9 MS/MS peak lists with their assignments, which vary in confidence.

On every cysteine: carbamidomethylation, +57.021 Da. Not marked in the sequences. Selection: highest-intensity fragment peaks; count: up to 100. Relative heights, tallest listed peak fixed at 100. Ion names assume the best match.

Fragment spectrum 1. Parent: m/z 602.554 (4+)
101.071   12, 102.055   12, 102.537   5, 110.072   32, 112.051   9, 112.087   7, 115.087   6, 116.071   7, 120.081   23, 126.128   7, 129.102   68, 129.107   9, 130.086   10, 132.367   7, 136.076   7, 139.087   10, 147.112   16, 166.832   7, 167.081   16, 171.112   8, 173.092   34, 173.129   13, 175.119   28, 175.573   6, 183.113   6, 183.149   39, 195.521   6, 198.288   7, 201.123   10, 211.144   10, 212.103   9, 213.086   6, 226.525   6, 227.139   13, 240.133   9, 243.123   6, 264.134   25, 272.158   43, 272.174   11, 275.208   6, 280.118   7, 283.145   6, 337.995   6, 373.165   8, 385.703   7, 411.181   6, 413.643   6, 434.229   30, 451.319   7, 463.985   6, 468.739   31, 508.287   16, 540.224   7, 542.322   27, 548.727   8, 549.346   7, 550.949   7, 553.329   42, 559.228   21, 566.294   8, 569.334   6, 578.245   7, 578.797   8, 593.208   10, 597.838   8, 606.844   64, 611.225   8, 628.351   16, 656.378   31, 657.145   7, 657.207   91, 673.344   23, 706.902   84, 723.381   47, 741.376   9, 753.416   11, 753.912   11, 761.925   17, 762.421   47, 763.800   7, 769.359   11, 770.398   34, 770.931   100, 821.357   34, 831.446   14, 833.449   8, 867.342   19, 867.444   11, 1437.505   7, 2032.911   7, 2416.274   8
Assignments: no ion series assigned
Interpretation: unidentified

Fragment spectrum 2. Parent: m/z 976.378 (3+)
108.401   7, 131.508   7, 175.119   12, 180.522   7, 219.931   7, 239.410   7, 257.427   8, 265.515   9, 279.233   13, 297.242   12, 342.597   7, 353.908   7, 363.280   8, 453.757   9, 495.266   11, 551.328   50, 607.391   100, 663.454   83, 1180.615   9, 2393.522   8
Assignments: no ion series assigned
Interpretation: no confident match

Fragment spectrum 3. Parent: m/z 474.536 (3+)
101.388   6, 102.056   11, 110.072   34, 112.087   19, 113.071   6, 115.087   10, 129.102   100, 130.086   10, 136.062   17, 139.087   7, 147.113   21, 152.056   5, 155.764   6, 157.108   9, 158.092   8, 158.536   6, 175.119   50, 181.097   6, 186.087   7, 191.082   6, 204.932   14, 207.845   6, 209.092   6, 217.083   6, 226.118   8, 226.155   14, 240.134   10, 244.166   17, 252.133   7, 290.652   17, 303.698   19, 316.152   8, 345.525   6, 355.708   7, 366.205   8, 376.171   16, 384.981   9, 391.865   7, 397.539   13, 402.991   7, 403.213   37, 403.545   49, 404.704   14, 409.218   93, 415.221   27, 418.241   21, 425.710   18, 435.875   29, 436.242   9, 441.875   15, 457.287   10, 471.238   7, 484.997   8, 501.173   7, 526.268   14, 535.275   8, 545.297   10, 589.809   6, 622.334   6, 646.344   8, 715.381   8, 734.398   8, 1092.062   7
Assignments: no ion series assigned
Interpretation: no reliable match

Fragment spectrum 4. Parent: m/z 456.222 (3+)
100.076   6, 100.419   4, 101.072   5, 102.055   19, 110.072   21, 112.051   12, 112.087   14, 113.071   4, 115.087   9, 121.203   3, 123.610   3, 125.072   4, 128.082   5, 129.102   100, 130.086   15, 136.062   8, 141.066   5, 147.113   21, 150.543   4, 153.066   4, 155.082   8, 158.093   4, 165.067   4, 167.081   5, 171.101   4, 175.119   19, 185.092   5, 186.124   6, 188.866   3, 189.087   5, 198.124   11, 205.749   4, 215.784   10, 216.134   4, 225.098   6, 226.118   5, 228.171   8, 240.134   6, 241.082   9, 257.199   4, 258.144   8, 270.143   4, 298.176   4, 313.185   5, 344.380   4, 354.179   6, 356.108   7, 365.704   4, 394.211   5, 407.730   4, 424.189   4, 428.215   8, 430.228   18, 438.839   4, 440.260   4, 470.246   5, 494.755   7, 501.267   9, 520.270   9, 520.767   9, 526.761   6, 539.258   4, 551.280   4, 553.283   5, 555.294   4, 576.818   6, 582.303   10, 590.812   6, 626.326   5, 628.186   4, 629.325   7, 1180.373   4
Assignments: no ion series assigned
Interpretation: none found

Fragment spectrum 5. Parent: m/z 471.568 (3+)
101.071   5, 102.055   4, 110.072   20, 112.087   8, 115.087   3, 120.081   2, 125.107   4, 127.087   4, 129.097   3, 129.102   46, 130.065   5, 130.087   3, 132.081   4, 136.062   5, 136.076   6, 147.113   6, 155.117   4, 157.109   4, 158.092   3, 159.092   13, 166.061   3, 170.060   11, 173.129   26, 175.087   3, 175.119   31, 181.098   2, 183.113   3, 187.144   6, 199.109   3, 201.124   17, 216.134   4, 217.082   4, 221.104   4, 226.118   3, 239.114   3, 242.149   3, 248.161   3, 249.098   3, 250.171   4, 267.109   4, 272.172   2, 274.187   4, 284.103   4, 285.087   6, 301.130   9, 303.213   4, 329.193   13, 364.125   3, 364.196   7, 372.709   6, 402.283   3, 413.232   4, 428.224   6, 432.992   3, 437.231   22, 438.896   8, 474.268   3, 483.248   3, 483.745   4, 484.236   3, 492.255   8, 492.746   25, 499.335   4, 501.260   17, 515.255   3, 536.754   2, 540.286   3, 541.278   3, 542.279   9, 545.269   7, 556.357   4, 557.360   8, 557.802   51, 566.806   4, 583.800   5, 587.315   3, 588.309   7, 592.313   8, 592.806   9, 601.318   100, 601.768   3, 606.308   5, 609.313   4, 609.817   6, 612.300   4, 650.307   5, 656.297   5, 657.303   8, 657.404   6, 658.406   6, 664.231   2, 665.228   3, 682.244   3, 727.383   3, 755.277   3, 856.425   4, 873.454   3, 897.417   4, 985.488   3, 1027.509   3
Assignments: y1 (175.119), y10++ (650.307), b2 (201.124), y1-H2O (157.109), y1-NH3 (158.092), y5-H3PO4 (657.404), y5-H3PO4++ (329.193), y6-H3PO4++ (372.709), y7-H3PO4 (873.454), y7-H3PO4++ (437.231), y8-H3PO4++ (501.260), y9-H3PO4++ (557.802), y10-H3PO4++ (601.318), b2-H2O (183.113), b8-H3PO4 (856.425), b9-H3PO4++ (492.746), a2 (173.129), p-H3PO4+++ (438.896), int(ES) (217.082), int(LQ) (242.149), imm. Q (101.071), imm. E (102.055), imm. R-NH3 (112.087)
Interpretation: LSLQESES[Phospho]KRR (prob. 80%) or LSLQES[Phospho]ESKRR (prob. 15%)
The peaks do not settle the modification site.

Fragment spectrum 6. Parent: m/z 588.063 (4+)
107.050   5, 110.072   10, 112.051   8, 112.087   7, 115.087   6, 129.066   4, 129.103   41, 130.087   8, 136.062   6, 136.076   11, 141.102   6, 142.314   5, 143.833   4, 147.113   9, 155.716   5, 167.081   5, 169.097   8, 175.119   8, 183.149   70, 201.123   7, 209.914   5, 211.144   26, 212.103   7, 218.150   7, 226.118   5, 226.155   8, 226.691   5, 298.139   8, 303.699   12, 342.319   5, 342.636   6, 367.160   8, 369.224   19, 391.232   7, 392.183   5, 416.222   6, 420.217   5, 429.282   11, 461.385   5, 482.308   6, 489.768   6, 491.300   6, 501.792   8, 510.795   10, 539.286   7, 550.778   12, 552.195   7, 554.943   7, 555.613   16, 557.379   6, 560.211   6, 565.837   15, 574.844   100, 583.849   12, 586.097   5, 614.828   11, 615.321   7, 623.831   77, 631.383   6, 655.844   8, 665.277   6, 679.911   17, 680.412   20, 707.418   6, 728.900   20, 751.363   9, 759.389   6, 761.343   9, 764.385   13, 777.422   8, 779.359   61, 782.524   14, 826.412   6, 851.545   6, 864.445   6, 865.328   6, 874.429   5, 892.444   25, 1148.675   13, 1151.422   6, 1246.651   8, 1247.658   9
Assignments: no ion series assigned
Interpretation: no confident match

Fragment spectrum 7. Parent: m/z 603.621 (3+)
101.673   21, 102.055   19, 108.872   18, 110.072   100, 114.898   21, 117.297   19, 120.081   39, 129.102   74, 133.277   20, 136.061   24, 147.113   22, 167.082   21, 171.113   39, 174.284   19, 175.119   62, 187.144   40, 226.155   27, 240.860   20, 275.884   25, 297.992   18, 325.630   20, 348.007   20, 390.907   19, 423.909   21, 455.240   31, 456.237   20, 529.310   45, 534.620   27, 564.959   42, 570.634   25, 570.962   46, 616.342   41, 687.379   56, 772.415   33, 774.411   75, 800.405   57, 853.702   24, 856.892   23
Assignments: no ion series assigned
Interpretation: unidentified

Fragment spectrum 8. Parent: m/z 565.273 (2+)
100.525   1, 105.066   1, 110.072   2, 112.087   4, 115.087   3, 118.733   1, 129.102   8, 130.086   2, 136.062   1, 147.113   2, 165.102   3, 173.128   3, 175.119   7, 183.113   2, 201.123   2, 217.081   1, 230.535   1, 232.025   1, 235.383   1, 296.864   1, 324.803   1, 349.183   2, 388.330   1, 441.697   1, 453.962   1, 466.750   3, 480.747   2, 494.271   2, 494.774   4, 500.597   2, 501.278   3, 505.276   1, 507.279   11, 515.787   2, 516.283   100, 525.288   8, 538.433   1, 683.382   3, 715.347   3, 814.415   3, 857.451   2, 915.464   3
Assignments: no ion series assigned
Interpretation: no confident match

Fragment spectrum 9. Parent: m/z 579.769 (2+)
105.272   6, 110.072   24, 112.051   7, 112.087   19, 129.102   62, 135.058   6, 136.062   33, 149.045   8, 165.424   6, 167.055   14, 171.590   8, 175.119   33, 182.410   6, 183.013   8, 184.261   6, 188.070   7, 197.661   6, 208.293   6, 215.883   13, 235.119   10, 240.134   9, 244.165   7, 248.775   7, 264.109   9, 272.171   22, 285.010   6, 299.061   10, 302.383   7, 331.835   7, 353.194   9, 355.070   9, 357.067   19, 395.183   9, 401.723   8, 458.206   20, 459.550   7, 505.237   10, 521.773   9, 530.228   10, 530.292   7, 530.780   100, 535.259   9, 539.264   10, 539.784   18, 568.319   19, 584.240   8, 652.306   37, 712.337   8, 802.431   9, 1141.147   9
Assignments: no ion series assigned
Interpretation: none found

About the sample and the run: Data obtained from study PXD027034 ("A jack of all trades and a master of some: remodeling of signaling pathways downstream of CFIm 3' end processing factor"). Taxon: Homo sapiens. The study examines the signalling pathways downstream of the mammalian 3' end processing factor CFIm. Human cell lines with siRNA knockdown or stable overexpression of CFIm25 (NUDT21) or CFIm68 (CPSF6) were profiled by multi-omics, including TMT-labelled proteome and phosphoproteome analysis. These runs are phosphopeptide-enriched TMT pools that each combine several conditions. Data were collected on Q Exactive HF.